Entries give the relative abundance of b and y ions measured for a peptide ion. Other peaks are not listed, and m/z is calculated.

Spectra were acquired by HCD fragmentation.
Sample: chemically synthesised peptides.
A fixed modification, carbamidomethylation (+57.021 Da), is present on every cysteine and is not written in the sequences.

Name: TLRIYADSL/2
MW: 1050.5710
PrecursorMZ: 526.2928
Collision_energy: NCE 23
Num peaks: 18
132.102 38 y1
215.139 12 b2
219.134 61 y2
334.161 12 y3
359.716 3 b6^2
371.240 10 b3
405.198 5 y4
417.229 15 b7^2
460.745 39 b8^2
484.324 11 b4
568.261 5 y5
647.388 39 b5
681.345 3 y6
718.425 45 b6
833.452 100 b7
837.446 14 y7
920.484 92 b8
950.531 1 y8

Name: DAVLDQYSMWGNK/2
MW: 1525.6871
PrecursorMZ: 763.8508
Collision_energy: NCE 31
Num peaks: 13
147.113 11 y1
187.071 78 b2
261.156 11 y2
286.140 100 b3
318.177 34 y3
399.224 8 b4
504.257 44 y4
635.297 19 y5
722.329 51 y6
885.392 45 y7
1013.451 30 y8
1128.478 89 y9
1241.562 66 y10

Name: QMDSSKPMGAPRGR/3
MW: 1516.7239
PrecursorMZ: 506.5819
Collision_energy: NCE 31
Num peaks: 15
175.119 4 y1
243.151 1 y4^2
260.106 4 b2
307.180 3 y6^2
372.700 3 y7^2
375.133 2 b3
421.227 91 y8^2
485.274 20 y9^2
528.790 28 y10^2
572.306 50 y11^2
613.353 3 y6
629.820 100 y12^2
672.313 1 b13^2
695.340 21 y13^2
841.446 7 y8

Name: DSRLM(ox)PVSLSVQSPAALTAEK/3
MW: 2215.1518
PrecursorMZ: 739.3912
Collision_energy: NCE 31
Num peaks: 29
147.113 17 y1
310.147 11 b5^2
347.193 4 y3
358.673 5 b6^2
400.729 35 y8^2
408.208 24 b7^2
444.245 5 y9^2
448.240 29 y4
451.724 28 b8^2
472.251 3 b4
508.266 5 b9^2
508.275 5 y10^2
551.782 6 b10^2
561.324 11 y5
619.287 64 b5
632.361 18 y6
703.398 17 y7
708.861 12 b13^2
800.451 100 y8
815.408 39 b7
887.483 76 y9
902.440 28 b8
971.009 4 b19^2
1015.524 64 b9
1015.542 64 y10
1102.556 36 b10
1114.610 12 y11
1201.625 28 b11
1201.642 28 y12

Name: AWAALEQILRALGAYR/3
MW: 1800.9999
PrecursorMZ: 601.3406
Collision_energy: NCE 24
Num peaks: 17
175.119 1 y1
258.124 27 b2
329.161 8 b3
400.198 3 b4
403.735 4 y7^2
460.277 1 y8^2
466.241 9 y4
513.282 2 b5
576.830 8 b10^2
580.849 5 y10^2
612.348 5 b11^2
645.370 16 y11^2
650.362 3 y6
668.890 3 b12^2
701.912 22 y12^2
737.430 34 y13^2
772.949 100 y14^2

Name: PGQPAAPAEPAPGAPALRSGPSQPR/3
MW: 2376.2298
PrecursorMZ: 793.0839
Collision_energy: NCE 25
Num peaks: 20
155.081 2 b2
175.119 1 y1
283.140 55 b3
380.193 3 b4
451.230 7 b5
522.267 37 b6
619.320 8 b7
690.357 1 b8
695.881 3 y14^2
728.369 1 y7
731.400 1 y15^2
779.926 31 y16^2
819.400 3 b9
844.447 4 y17^2
879.966 3 y18^2
928.492 100 y19^2
964.011 16 y20^2
999.529 6 y21^2
1048.056 54 y22^2
1141.564 3 b13

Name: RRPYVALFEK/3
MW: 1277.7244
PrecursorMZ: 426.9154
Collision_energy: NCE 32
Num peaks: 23
147.113 31 y1
157.108 2 b2^2
276.155 5 y2
287.166 2 b4^2
304.176 1 y5^2
313.210 3 b2
336.701 5 b5^2
372.219 50 b6^2
423.224 5 y3
428.761 100 b7^2
483.768 1 y8^2
502.295 56 b8^2
536.308 2 y4
566.817 43 b9^2
573.326 1 b4
607.345 3 y5
672.394 1 b5
706.413 1 y6
743.431 7 b6
856.515 9 b7
869.477 1 y7
966.529 1 y8
1003.584 1 b8

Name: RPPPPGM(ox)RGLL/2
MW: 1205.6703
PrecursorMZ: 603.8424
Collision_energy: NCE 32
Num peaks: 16
132.102 13 y1
245.186 7 y2
254.161 50 b2
351.214 6 b3
428.739 26 y8^2
453.242 39 b8^2
458.309 9 y4
477.266 29 y9^2
525.792 60 y10^2
538.295 19 b10^2
602.341 9 b6
749.376 7 b7
759.418 5 y7
856.471 22 y8
953.524 33 y9
1050.576 100 y10

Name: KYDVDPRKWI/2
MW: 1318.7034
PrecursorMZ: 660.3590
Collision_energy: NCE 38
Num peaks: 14
132.102 5 y1
292.166 3 b2
318.181 1 y2
350.219 2 y5^2
407.193 3 b3
446.276 1 y3
506.261 1 b4
596.311 1 y9^2
621.288 6 b5
699.430 100 y5
814.457 1 y6
913.525 1 y7
1028.552 5 y8
1191.616 4 y9

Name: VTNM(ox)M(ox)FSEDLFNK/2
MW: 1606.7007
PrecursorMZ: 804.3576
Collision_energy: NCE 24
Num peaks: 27
147.113 12 y1
201.123 11 b2
261.156 46 y2
315.166 10 b3
408.224 41 y3
462.202 14 b4
521.308 20 y4
573.760 1 y9^2
609.237 10 b5
636.335 19 y5
647.278 21 y10^2
704.300 100 y11^2
754.823 50 y12^2
756.305 9 b6
765.378 14 y6
843.338 2 b7
852.410 41 y7
972.380 4 b8
999.478 33 y8
1087.407 9 b9
1146.514 25 y9
1200.491 8 b10
1293.549 12 y10
1347.560 4 b11
1407.592 10 y11
1461.603 3 b12
1508.640 1 y12

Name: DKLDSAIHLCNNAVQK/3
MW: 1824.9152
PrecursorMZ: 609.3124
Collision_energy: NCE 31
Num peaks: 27
147.113 39 y1
244.129 35 b2
275.171 24 y2
357.213 23 b3
374.240 6 y3
440.730 15 b8^2
472.240 7 b4
473.742 6 y8^2
497.272 6 b9^2
542.272 33 y9^2
559.272 4 b5
577.287 13 b10^2
598.814 7 y10^2
634.332 10 y11^2
673.363 6 y6
677.848 33 y12^2
691.330 20 b12^2
726.849 27 b13^2
735.362 71 y13^2
743.393 12 b7
776.383 18 b14^2
791.904 100 y14^2
833.393 28 y7
840.412 17 b15^2
880.452 7 b8
946.477 22 y8
1083.536 14 y9